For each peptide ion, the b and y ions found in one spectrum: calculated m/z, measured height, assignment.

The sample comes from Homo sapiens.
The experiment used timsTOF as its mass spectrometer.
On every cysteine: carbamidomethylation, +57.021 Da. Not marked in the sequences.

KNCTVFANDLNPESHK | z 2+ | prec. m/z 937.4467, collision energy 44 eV
<pre>
504.22 ... 30 <b4>
597.30 ... 100 <y5>
603.29 ... 41 <b5>
711.34 ... 22 <y6>
750.36 ... 98 <b6>
935.44 ... 34 <b8>
939.45 ... 46 <y8>
1124.53 ... 33 <y10>
</pre>

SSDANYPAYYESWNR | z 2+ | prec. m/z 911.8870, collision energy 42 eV
<pre>
289.16 ... 19 <y2>
290.10 ... 33 <b3>
361.14 ... 10 <b4>
475.18 ... 100 <b5>
475.24 ... 8 <y3>
562.27 ... 24 <y4>
638.24 ... 44 <b6>
691.32 ... 13 <y5>
854.38 ... 19 <y6>
969.39 ... 22 <b9>
1017.44 ... 18 <y7>
1088.48 ... 8 <y8>
1185.53 ... 53 <y9>
1348.53 ... 18 <b12>
1462.64 ... 20 <y11>
</pre>

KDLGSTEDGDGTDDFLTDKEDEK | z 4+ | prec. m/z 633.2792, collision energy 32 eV
<pre>
276.16 ... 59 <y2>
357.21 ... 43 <b3>
391.18 ... 57 <y3>
414.23 ... 40 <b4>
489.24 ... 42 <y8^2>
501.27 ... 34 <b5>
509.72 ... 37 <b10^2>
520.22 ... 45 <y4>
562.78 ... 41 <y9^2>
602.31 ... 67 <b6>
648.32 ... 100 <y5>
677.80 ... 35 <y11^2>
728.33 ... 40 <y12^2>
731.36 ... 57 <b7>
756.84 ... 57 <y13^2>
763.35 ... 52 <y6>
814.35 ... 57 <y14^2>
842.86 ... 80 <y15^2>
846.38 ... 44 <b8>
864.39 ... 17 <y7>
903.41 ... 38 <b9>
977.48 ... 36 <y8>
1075.45 ... 35 <b11>
1124.55 ... 35 <y9>
</pre>

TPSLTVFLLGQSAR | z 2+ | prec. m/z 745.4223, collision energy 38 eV
<pre>
199.11 ... 54 <b2>
286.14 ... 39 <b3>
399.22 ... 32 <b4>
461.25 ... 11 <y4>
500.27 ... 62 <b5>
518.27 ... 76 <y5>
599.34 ... 4 <b6>
631.35 ... 100 <y6>
744.44 ... 45 <y7>
746.41 ... 12 <b7>
859.49 ... 29 <b8>
891.50 ... 83 <y8>
972.58 ... 27 <b9>
990.57 ... 56 <y9>
1091.62 ... 59 <y10>
1157.66 ... 9 <b11>
1204.70 ... 4 <y11>
1291.74 ... 38 <y12>
</pre>

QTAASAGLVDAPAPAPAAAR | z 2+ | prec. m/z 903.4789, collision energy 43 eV
<pre>
372.19 ... 80 <b4>
485.28 ... 59 <y5>
530.26 ... 98 <b6>
556.32 ... 55 <y6>
587.28 ... 36 <b7>
653.37 ... 72 <y7>
700.36 ... 80 <b8>
799.43 ... 48 <b9>
821.46 ... 100 <y9>
892.50 ... 43 <y10>
914.46 ... 20 <b10>
985.49 ... 80 <b11>
1007.53 ... 32 <y11>
1106.60 ... 23 <y12>
1153.58 ... 51 <b13>
1276.70 ... 49 <y14>
1321.67 ... 19 <b15>
1434.77 ... 42 <y16>
</pre>

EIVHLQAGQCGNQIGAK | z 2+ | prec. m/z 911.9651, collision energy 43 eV
<pre>
275.17 ... 43 <y3>
388.26 ... 39 <y4>
479.26 ... 26 <b4>
516.31 ... 50 <y5>
592.35 ... 100 <b5>
630.36 ... 30 <y6>
687.38 ... 52 <y7>
720.40 ... 25 <b6>
791.44 ... 65 <b7>
847.41 ... 28 <y8>
848.46 ... 20 <b8>
975.47 ... 11 <y9>
976.52 ... 66 <b9>
1032.49 ... 36 <y10>
1103.53 ... 27 <y11>
1136.55 ... 31 <b10>
1193.57 ... 19 <b11>
1231.58 ... 42 <y12>
1307.62 ... 4 <b12>
1344.67 ... 24 <y13>
1435.67 ... 11 <b13>
1548.76 ... 14 <b14>
</pre>

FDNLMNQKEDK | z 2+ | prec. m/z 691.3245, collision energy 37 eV
<pre>
377.15 ... 84 <b3>
391.18 ... 96 <y3>
519.28 ... 100 <y4>
647.34 ... 42 <y5>
1119.55 ... 27 <y9>
1234.57 ... 56 <y10>
</pre>